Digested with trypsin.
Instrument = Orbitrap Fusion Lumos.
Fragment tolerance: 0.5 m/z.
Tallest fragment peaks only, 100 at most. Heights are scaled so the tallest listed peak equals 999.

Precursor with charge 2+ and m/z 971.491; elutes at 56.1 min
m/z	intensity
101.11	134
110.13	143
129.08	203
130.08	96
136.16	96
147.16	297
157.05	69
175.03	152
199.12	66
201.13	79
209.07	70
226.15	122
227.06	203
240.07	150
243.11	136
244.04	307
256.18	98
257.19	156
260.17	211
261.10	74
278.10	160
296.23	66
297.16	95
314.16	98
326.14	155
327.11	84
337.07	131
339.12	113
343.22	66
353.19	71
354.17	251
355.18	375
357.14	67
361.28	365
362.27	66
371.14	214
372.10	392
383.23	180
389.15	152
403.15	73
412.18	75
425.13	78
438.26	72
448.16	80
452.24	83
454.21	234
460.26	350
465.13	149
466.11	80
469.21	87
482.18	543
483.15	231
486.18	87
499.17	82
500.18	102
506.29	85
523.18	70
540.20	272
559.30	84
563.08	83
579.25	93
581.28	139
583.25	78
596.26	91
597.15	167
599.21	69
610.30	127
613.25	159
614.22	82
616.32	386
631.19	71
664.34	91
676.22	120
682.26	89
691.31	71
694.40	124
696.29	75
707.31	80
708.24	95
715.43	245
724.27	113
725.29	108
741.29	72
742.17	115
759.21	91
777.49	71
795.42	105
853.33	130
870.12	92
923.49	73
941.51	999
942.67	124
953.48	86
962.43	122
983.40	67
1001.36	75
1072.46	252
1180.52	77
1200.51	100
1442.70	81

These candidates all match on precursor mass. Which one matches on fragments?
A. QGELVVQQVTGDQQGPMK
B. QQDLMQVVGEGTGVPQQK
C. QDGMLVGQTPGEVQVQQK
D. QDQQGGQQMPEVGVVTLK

Choose D, QDQQGGQQMPEVGVVTLK.

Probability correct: 0.99
Fragment annotation: 101.11 (a1+), 129.08 (y1-H2O+), 147.16 (y1+), 227.06 (b2-NH3+), 243.11 (y2-NH3+), 244.04 (b2+), 260.17 (y2+), 343.22 (y3-H2O+), 354.17 (b3-H2O+), 355.18 (b3-NH3+), 361.28 (y3+), 362.27 (y3+ isotope), 372.10 (b3+), 460.26 (y4+), 482.18 (b4-H2O+), 500.18 (b4+), 540.20 (b5-NH3+), 559.30 (y5+), 596.26 (b6-H2O+), 597.15 (b6-NH3+), 614.22 (b6+), 616.32 (y6+), 715.43 (y7+), 724.27 (b7-H2O+), 742.17 (b7+), 853.33 (b8-NH3+), 923.49 (y9-H2O+), 941.51 (y9+), 942.67 (y9+ isotope), 962.43 (parent-H2O++), 983.40 (b9-H2O+), 1001.36 (b9+), 1072.46 (y10+), 1200.51 (y11+), 1442.70 (y14+)